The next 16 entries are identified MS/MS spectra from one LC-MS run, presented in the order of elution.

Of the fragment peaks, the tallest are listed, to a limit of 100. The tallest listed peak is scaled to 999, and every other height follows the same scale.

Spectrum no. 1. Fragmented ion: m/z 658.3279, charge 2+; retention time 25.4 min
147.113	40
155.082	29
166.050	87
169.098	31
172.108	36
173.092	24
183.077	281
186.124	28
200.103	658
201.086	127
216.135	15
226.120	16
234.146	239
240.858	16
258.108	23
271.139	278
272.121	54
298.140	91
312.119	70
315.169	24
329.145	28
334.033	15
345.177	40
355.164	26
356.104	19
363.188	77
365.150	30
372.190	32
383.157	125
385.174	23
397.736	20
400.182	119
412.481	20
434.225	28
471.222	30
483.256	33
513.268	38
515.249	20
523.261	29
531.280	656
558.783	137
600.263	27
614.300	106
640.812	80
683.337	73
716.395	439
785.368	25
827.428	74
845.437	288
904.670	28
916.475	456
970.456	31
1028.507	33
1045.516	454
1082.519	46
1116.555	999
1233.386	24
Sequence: AQAEAEGKPAESK, probability 99%
PTMs: none
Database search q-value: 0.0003
Measured neutral mass: 1314.641 Da
Identified fragments:
y1: 147.113
y2: 234.146
y3: 363.188
y4: 434.225
y5: 531.280
y7: 716.395
y8: 845.437
y9: 916.475
y10: 1045.516
y10^2: 523.261
y11: 1116.555
y11^2: 558.783
b2: 200.103
b3: 271.139
b4: 400.182
b5: 471.222
b6: 600.263
b11: 1082.519
y2-H2O: 216.135
y3-H2O: 345.177
y5-H2O: 513.268
y8-H2O: 827.428
y12-NH3^2: 614.300
b2-NH3: 183.077
b4-NH3: 383.157
a2: 172.108
a4: 372.190
int(PA): 169.098
int(AE-CO): 173.092
int(GK): 186.124
int(AE): 201.086
int(AEG): 258.108
int(PAE): 298.140
int(EGK): 315.169
int(QAE): 329.145
int(PAES): 385.174

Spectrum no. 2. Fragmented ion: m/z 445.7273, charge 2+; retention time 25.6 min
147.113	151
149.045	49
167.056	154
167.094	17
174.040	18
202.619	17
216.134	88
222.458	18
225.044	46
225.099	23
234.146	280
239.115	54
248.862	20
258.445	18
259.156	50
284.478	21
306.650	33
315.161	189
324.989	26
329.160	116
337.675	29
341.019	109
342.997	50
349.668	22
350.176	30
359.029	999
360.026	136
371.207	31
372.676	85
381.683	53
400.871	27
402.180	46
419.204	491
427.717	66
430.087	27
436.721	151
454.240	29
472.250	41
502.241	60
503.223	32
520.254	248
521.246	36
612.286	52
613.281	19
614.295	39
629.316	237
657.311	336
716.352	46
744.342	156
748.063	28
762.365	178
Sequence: RFDTHSK, probability 90%
PTMs: none
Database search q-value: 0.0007
Measured neutral mass: 889.440 Da
Identified fragments:
y1: 147.113
y2: 234.146
y3: 371.207
y4: 472.250
b3: 419.204
b4: 520.254
b5: 657.311
b5^2: 329.160
b6: 744.342
b6^2: 372.676
y2-H2O: 216.134
y4-H2O: 454.240
b3-NH3: 402.180
b4-H2O: 502.241
b4-NH3: 503.223
a5: 629.316
a6: 716.352
prec-H2O^2: 436.721
int(HS): 225.099
int(TH): 239.115

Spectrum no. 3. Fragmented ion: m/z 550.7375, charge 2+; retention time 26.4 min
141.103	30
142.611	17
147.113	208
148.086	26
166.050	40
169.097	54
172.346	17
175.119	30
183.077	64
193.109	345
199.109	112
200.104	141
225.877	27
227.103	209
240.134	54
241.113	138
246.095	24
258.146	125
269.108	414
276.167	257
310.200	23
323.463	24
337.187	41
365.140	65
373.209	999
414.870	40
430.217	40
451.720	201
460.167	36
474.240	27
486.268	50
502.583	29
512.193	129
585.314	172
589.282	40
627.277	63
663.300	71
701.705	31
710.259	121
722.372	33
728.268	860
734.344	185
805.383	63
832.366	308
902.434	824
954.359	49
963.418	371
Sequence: HMNETDPEK, probability 99%
PTMs: none
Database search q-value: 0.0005
Measured neutral mass: 1099.460 Da
Identified fragments:
y1: 147.113
y3: 373.209
y5: 589.282
y7: 832.366
y8: 963.418
b2: 269.108
b4: 512.193
b6: 728.268
b8: 954.359
y2-H2O: 258.146
b3-H2O: 365.140
b6-H2O: 710.259
a2: 241.113
int(PE-CO): 199.109
int(PE): 227.103
int(NETD): 460.167

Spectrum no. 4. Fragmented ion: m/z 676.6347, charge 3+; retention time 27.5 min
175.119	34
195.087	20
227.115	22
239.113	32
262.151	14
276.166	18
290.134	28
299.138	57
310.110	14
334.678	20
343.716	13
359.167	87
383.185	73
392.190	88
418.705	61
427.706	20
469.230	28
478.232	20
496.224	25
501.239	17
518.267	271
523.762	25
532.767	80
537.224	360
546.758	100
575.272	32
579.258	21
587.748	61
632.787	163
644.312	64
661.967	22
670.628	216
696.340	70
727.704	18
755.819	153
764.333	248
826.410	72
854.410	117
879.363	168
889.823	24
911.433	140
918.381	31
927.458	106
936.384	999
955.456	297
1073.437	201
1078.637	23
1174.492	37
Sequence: SRDHTVSATHGDMDQNTR, probability 99%
PTMs: none
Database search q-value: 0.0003
Measured neutral mass: 2026.882 Da
Identified fragments:
y1: 175.119
y2: 276.166
y4: 518.267
y6: 764.333
y7: 879.363
y8: 936.384
y9: 1073.437
y9^2: 537.224
y10: 1174.492
y10^2: 587.748
b3: 359.167
b4: 496.224
b5^2: 299.138
b6: 696.340
b7^2: 392.190
b8: 854.410
b8^2: 427.706
b9: 955.456
b9^2: 478.232
b10^2: 546.758
b11^2: 575.272
b12^2: 632.787
b14^2: 755.819
y4-NH3: 501.239
b2-NH3: 227.115
b5-H2O: 579.258
b5-H2O^2: 290.134
b7-H2O^2: 383.185
b8-H2O^2: 418.705
b9-H2O^2: 469.230
a8: 826.410
a9: 927.458
prec-H2O^3: 670.628
int(HG): 195.087
int(HT): 239.113

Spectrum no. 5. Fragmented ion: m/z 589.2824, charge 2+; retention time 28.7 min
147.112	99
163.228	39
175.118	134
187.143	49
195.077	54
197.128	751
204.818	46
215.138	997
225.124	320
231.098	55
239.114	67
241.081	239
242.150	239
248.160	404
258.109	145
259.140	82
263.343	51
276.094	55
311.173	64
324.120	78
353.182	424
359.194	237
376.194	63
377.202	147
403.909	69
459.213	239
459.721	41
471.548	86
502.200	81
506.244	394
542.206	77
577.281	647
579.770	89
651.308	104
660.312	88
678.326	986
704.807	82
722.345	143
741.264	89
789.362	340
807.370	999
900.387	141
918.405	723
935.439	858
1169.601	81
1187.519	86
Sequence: EIQETAEETK, probability 99%
PTMs: none
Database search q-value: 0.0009
Measured neutral mass: 1176.550 Da
Identified fragments:
y1: 147.112
y2: 248.160
y3: 377.202
y4: 506.244
y5: 577.281
y6: 678.326
y7: 807.370
y3-H2O: 359.194
y6-H2O: 660.312
y7-H2O: 789.362
y8-NH3: 918.405
y8-H2O^2: 459.213
b2-H2O: 225.124
b3-H2O: 353.182
a2: 215.138
int(ET): 231.098
int(IQ): 242.150
int(QE): 258.109

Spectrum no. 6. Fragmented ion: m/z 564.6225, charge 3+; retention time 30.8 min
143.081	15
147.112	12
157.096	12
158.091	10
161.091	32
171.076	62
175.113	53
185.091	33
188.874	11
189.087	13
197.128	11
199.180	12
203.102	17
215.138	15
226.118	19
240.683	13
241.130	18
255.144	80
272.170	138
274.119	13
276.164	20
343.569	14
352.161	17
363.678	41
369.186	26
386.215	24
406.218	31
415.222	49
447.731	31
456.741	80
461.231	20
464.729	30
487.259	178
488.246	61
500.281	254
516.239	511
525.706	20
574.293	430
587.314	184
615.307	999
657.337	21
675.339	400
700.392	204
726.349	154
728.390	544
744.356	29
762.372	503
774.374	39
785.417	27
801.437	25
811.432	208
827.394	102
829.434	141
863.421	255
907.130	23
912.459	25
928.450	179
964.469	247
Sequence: RETEVITTSTSTNPR, probability 99%
PTMs: none
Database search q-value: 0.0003
Measured neutral mass: 1690.846 Da
Identified fragments:
y2: 272.170
y3: 386.215
y4: 487.259
y5: 574.293
y6: 675.339
y7: 762.372
y8: 863.421
y9: 964.469
b4: 516.239
b5: 615.307
b6: 728.390
b7: 829.434
b7^2: 415.222
y1-NH3: 158.091
y2-NH3: 255.144
y7-H2O: 744.356
b3-H2O: 369.186
b7-H2O: 811.432
b7-H2O^2: 406.218
b8-H2O^2: 456.741
a4: 488.246
a5: 587.314
a6: 700.392
int(TS-CO): 161.091
int(TS-H2O): 171.076
int(TT-H2O): 185.091
int(TS): 189.087
int(IT-H2O): 197.128
int(TT): 203.102
int(IT): 215.138

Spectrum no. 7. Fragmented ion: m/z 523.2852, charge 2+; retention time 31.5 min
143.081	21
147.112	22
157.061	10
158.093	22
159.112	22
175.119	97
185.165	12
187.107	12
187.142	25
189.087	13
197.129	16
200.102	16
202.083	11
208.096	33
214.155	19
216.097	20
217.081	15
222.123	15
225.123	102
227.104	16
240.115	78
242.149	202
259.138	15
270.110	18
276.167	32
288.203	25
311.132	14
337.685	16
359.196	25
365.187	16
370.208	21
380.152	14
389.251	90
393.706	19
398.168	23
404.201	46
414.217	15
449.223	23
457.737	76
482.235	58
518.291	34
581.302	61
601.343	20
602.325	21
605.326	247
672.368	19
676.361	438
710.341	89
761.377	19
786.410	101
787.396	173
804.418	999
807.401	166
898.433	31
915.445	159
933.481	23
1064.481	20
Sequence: LQQASELTR, probability 99%
PTMs: none
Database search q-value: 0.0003
Measured neutral mass: 1044.556 Da
Identified fragments:
y1: 175.119
y2: 276.167
y3: 389.251
y4: 518.291
y5: 605.326
y6: 676.361
y7: 804.418
b2: 242.149
b3: 370.208
y1-NH3: 158.093
y2-NH3: 259.138
y7-H2O: 786.410
y7-NH3: 787.396
y7-H2O^2: 393.706
y8-NH3: 915.445
y8-H2O^2: 457.737
b2-NH3: 225.123
a2: 214.155
int(SE-CO): 189.087
int(QA): 200.102
int(SE): 217.081

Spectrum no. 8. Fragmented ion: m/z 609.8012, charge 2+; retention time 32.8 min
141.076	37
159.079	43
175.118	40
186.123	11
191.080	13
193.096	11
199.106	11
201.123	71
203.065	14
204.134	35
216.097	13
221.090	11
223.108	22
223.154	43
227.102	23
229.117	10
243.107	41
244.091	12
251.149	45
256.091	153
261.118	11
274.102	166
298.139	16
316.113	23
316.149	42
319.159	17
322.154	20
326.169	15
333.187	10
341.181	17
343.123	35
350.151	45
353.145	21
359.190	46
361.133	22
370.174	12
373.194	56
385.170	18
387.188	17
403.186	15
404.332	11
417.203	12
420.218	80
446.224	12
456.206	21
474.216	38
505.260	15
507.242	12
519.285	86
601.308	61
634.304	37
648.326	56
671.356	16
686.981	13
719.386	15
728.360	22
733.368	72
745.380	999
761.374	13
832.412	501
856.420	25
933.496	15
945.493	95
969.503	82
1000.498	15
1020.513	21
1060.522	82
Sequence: ASDLSPEVSSAR, probability 99%
PTMs: none
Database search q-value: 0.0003
Measured neutral mass: 1217.588 Da
Identified fragments:
y1: 175.118
y3: 333.187
y4: 420.218
y5: 519.285
y6: 648.326
y7: 745.380
y7^2: 373.194
y8: 832.412
y9: 945.493
y10: 1060.522
b3: 274.102
b4: 387.188
b5: 474.216
y7-NH3: 728.360
b3-H2O: 256.091
b5-H2O: 456.206
a4: 359.190
a5: 446.224
int(PE-CO): 199.106
int(LS): 201.123
int(SD): 203.065
int(PE): 227.102
int(DL): 229.117
int(SDL-H2O): 298.139
int(SDL): 316.149
int(PEV): 326.169

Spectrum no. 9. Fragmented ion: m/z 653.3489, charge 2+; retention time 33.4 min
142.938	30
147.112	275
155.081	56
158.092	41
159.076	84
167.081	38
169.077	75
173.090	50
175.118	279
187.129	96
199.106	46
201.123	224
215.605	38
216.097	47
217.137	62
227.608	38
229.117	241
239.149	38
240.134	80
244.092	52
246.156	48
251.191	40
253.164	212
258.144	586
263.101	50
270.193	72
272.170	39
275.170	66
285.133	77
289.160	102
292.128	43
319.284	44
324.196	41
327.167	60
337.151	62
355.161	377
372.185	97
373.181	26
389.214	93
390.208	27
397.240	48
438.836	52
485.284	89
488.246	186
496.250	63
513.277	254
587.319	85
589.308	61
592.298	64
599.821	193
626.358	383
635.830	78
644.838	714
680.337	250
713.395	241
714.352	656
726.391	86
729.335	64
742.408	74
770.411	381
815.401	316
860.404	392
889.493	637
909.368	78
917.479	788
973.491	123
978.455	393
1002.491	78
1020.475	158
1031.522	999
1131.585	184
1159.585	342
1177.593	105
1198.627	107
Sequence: LRNEISGFNQK, probability 99%
PTMs: none
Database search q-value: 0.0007
Measured neutral mass: 1304.683 Da
Identified fragments:
y1: 147.112
y2: 275.170
y3: 389.214
y6: 680.337
b2: 270.193
b4: 513.277
b5: 626.358
b6: 713.395
b7: 770.411
b8: 917.479
b9: 1031.522
b10: 1159.585
y2-NH3: 258.144
y3-NH3: 372.185
b2-NH3: 253.164
b4-NH3: 496.250
a4: 485.284
a10: 1131.585
prec-NH3^2: 644.838
int(IS): 201.123
int(NE-CO): 216.097
int(NE): 244.092
int(SGF): 292.128
Probably mixed in: EVVYTPGQQER (2+), giving y1 175.118, b2 229.117, b5 592.298, y6 714.352, y7 815.401, y8 978.455, b9 1002.491

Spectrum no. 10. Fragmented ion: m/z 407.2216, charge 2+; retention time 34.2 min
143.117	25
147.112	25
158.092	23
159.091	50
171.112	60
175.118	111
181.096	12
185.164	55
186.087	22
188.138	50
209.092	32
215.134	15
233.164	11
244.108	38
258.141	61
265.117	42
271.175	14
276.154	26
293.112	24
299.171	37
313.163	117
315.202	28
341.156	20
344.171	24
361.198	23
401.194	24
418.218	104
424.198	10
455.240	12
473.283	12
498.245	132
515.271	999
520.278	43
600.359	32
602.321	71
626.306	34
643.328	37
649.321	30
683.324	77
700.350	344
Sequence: LGQPGWR, probability 99%
PTMs: none
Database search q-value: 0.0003
Measured neutral mass: 812.429 Da
Identified fragments:
y1: 175.118
y2: 361.198
y3: 418.218
y4: 515.271
y4^2: 258.141
y5: 643.328
y6: 700.350
b2: 171.112
b3: 299.171
y1-NH3: 158.092
y2-NH3: 344.171
y3-NH3: 401.194
y4-NH3: 498.245
y5-NH3: 626.306
y6-NH3: 683.324
a2: 143.117
a3: 271.175
int(GQ): 186.087
int(GW): 244.108
Imm-W: 159.091

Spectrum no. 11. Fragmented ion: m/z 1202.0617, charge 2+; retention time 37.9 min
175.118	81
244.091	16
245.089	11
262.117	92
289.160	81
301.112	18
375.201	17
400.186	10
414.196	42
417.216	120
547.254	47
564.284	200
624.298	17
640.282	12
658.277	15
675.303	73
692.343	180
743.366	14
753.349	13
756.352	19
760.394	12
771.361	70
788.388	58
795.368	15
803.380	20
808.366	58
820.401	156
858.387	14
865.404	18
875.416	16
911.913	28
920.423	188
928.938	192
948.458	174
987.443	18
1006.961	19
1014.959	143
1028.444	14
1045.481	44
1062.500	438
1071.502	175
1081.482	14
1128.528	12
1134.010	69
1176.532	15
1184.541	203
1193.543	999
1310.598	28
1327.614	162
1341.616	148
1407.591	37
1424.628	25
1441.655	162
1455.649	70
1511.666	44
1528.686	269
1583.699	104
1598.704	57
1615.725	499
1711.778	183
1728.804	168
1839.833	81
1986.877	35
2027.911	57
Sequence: FNLGDQLSSNQHNQQQFQNR, probability 99%
PTMs: none
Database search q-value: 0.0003
Measured neutral mass: 2402.109 Da
Identified fragments:
y1: 175.118
y2: 289.160
y3: 417.216
y4: 564.284
y5: 692.343
y6: 820.401
y7: 948.458
y8: 1062.500
y10: 1327.614
y11: 1441.655
y12: 1528.686
y13: 1615.725
y13^2: 808.366
y14: 1728.804
y15^2: 928.938
y17^2: 1014.959
y18^2: 1071.502
y19^2: 1128.528
b2: 262.117
b3: 375.201
b5: 547.254
b6: 675.303
b7: 788.388
b8: 875.416
b12: 1341.616
b13: 1455.649
b14: 1583.699
b15: 1711.778
b16: 1839.833
b16^2: 920.423
b17: 1986.877
y3-NH3: 400.186
y6-NH3: 803.380
y8-NH3: 1045.481
y10-NH3: 1310.598
y11-NH3: 1424.628
y12-NH3: 1511.666
y13-NH3: 1598.704
b2-NH3: 245.089
b6-NH3: 658.277
b7-NH3: 771.361
b8-NH3: 858.387
b16-NH3^2: 911.913
a7: 760.394
prec-NH3^2: 1193.543
int(DQ): 244.091
int(GDQ): 301.112
int(LGDQ): 414.196

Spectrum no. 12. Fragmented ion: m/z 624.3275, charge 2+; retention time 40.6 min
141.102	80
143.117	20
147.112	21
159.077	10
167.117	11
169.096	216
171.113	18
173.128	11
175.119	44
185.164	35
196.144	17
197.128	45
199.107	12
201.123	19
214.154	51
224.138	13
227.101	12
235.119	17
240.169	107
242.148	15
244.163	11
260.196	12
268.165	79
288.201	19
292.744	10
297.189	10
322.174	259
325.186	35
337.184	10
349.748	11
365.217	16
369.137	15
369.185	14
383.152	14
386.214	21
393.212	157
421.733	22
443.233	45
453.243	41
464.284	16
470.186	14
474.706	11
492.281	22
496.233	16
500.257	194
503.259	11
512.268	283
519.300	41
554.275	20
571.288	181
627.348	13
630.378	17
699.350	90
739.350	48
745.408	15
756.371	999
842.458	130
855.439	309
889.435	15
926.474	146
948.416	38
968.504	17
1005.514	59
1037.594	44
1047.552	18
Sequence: (pyro)-QIPAVGQAGGPNR, probability 99%
PTMs: cyclisation to pyroglutamate on the N-terminus
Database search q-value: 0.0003
Measured neutral mass: 1246.640 Da
Identified fragments:
y1: 175.119
y3: 386.214
y4: 443.233
y5: 500.257
y6: 571.288
y7: 699.350
y8: 756.371
y9: 855.439
y10: 926.474
y11^2: 512.268
b3: 322.174
b4: 393.212
b5: 492.281
y3-NH3: 369.185
y8-NH3: 739.350
a2: 197.128
a4: 365.217
a5: 464.284
int(PA-CO): 141.102
int(AV-CO): 143.117
int(PA): 169.096
int(AV): 171.113
int(PAV): 268.165
int(PAVG): 325.186
int(PAVGQ): 453.243

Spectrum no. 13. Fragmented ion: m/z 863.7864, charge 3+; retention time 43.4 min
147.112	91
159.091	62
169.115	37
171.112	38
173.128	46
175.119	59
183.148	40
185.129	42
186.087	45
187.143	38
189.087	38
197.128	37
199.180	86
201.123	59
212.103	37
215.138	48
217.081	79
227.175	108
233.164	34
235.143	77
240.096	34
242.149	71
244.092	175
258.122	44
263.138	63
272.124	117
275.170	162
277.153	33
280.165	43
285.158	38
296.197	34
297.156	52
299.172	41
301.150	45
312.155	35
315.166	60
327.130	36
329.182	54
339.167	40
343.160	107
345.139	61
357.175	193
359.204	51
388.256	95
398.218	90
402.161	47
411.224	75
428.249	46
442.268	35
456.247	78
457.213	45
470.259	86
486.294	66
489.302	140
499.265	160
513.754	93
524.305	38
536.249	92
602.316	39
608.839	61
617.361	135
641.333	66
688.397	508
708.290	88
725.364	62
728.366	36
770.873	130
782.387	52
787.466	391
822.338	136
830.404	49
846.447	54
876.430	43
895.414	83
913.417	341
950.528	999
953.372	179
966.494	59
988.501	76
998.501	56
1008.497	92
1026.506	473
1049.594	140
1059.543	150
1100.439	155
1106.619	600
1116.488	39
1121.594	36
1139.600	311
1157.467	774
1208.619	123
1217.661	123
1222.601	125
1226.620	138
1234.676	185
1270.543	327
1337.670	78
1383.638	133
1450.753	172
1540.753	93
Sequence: IFHTPEGMLLSEQGVYVAQTIGAK, probability 99%
PTMs: none
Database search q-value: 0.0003
Measured neutral mass: 2588.337 Da
Identified fragments:
y1: 147.112
y3: 275.170
y4: 388.256
y5: 489.302
y6: 617.361
y7: 688.397
y8: 787.466
y9: 950.528
y10: 1049.594
y11: 1106.619
y12: 1234.676
y14: 1450.753
b3: 398.218
b4: 499.265
b6: 725.364
b7: 782.387
b8: 913.417
b8^2: 457.213
b9: 1026.506
b9^2: 513.754
b10: 1139.600
b11: 1226.620
b14: 1540.753
b14^2: 770.873
y2-NH3: 201.123
y12-NH3: 1217.661
y12-H2O^2: 608.839
y19-H2O^2: 988.501
b8-H2O: 895.414
b9-H2O: 1008.497
b11-H2O: 1208.619
a2: 233.164
int(VA): 171.112
int(QG): 186.087
int(TI-CO): 187.143
int(SE-CO): 189.087
int(TI-H2O): 197.128
int(LL-CO): 199.180
int(TI): 215.138
int(SE): 217.081
int(LL): 227.175
int(VY-CO): 235.143
int(IGA): 242.149
int(VY): 263.138
int(QGV): 285.158
int(VAQ): 299.172
int(AQT): 301.150
int(SEQ-H2O): 327.130
int(SEQ): 345.139
int(SEQG): 402.161
int(PEGMLL): 641.333

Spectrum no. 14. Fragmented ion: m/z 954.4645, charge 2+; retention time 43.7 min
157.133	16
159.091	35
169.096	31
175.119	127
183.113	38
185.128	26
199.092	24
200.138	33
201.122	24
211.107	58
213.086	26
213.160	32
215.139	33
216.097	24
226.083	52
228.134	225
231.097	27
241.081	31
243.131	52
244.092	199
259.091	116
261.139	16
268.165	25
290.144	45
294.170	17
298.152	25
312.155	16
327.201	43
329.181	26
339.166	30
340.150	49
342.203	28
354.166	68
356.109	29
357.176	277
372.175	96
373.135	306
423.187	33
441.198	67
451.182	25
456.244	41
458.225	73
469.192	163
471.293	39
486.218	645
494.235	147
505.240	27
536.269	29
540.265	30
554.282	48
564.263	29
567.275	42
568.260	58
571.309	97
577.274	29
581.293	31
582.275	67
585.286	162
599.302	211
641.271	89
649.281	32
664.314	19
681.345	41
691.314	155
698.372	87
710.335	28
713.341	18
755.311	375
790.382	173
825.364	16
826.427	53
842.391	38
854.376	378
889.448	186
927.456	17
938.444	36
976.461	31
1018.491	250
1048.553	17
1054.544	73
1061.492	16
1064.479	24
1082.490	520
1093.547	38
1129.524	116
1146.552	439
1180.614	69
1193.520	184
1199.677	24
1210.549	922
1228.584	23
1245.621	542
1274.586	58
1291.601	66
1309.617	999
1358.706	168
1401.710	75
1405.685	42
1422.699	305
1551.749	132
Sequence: INEEIVQEVVNM(ox)GFDR, probability 99%
PTMs: oxidation on M12
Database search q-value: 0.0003
Measured neutral mass: 1906.914 Da
Identified fragments:
y1: 175.119
y2: 290.144
y4: 494.235
y5: 641.271
y6: 755.311
y7: 854.376
y9: 1082.490
y10: 1210.549
y11: 1309.617
y12: 1422.699
y13: 1551.749
b2: 228.134
b3: 357.176
b4: 486.218
b5: 599.302
b6: 698.372
b7: 826.427
b9: 1054.544
y5-CH4SO: 577.274
y6-CH4SO: 691.314
y7-CH4SO: 790.382
y8-CH4SO: 889.448
y9-CH4SO: 1018.491
y9-H2O: 1064.479
y10-CH4SO: 1146.552
y10-NH3: 1193.520
y11-CH4SO: 1245.621
y11-H2O: 1291.601
y12-CH4SO: 1358.706
y12-NH3: 1405.685
b2-NH3: 211.107
b3-H2O: 339.166
b3-NH3: 340.150
b4-NH3: 469.192
b5-H2O: 581.293
b5-NH3: 582.275
b6-NH3: 681.345
b8-NH3: 938.444
a2: 200.138
a3: 329.181
a4: 458.225
a5: 571.309
int(IV): 213.160
int(EI-CO): 215.139
int(NE-CO): 216.097
int(NE-H2O): 226.083
int(EE-CO): 231.097
int(EE-H2O): 241.081
int(EI): 243.131
int(NE): 244.092
int(EE): 259.091
int(EIV): 342.203
int(EEI-H2O): 354.166
int(EEI): 372.175
int(NEE): 373.135
int(VQEV): 456.244

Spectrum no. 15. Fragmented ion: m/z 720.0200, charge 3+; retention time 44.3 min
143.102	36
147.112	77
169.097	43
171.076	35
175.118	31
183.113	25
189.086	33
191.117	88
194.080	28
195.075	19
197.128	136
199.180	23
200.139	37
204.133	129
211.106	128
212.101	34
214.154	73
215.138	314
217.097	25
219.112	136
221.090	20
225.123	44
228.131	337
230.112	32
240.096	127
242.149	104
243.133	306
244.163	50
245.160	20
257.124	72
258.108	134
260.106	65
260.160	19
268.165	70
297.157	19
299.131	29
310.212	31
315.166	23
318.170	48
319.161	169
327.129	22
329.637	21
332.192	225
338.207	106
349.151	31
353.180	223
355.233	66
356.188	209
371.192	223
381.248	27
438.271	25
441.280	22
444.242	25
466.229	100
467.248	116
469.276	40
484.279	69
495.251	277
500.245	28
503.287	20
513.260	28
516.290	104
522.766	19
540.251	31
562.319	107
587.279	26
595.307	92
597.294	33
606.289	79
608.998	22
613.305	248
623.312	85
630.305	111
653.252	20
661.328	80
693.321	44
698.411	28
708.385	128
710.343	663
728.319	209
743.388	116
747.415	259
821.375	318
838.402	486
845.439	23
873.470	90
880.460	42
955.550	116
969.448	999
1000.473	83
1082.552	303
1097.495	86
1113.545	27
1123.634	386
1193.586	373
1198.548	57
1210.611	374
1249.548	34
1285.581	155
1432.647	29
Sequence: ELLEQLFSTQMQSQYGQK, probability 98%
PTMs: none
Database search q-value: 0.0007
Measured neutral mass: 2157.038 Da
Identified fragments:
y1: 147.112
y3: 332.192
y4: 495.251
y5: 623.312
y6: 710.343
y7: 838.402
y8: 969.448
y9: 1097.495
y10: 1198.548
y11: 1285.581
y12: 1432.647
b2: 243.133
b7: 873.470
y3-NH3: 315.166
y5-NH3: 606.289
y6-NH3: 693.321
y7-NH3: 821.375
y9-H2O^2: 540.251
b2-H2O: 225.123
b3-H2O: 338.207
b4-H2O: 467.248
b5-H2O: 595.307
b6-H2O: 708.385
a2: 215.138
int(ST-H2O): 171.076
int(ST): 189.086
int(TQ-H2O): 212.101
int(QL-CO): 214.154
int(YG): 221.090
int(TQ): 230.112
int(EQ-H2O): 240.096
int(QL): 242.149
int(EQ): 258.108
int(QM): 260.106
int(QYG): 349.151
int(LEQ-H2O): 353.180
int(LEQ): 371.192
int(LLEQ): 484.279

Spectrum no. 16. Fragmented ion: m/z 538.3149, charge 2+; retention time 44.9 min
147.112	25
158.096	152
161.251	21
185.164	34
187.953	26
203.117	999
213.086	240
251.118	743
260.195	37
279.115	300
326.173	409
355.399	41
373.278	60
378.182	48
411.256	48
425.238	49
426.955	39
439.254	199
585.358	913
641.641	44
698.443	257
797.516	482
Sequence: FMVIPDILK, probability 99%
PTMs: none
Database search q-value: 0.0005
Measured neutral mass: 1074.615 Da
Identified fragments:
y1: 147.112
y2: 260.195
y3: 373.278
y5: 585.358
y6: 698.443
y7: 797.516
b2: 279.115
b3: 378.182
a2: 251.118
int(PD): 213.086
int(VIPD): 425.238
int(IPDI): 439.254

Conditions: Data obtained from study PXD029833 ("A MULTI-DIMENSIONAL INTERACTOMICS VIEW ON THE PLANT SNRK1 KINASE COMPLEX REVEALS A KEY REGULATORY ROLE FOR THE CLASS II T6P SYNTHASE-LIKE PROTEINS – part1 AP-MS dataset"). Sampled organism(s): Arabidopsis thaliana. The study maps the protein interaction landscape of the plant SnRK1 kinase complex in Arabidopsis. This part holds affinity purification–mass spectrometry runs of GSrhino-tagged SnRK1 subunits and interactors, expressed in cell cultures or seedlings, with some experiments using DSP cross-linking or digitonin. Peptides were produced with trypsin as the protease.